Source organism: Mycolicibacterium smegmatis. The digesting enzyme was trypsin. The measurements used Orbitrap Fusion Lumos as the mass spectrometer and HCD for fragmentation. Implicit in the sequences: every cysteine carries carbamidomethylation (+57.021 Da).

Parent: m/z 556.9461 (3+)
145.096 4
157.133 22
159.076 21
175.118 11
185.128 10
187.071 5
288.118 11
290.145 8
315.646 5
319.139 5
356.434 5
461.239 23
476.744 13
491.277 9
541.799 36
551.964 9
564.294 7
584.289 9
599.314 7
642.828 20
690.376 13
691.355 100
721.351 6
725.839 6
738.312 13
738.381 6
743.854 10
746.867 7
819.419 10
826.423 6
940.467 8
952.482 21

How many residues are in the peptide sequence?
It has 15 residues.

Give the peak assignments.
mz,ion
691.355,y12^2
541.799,y9^2
461.239,y12^3
159.076,b2
642.828,y11^2
175.118,y1
288.118,b3
491.277,y8^2
290.145,y2
599.314,y10^2
746.867,y13-H2O^2
187.071,int(GE)

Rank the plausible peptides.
{"TGEPSDTPLPVREDR": "99%"}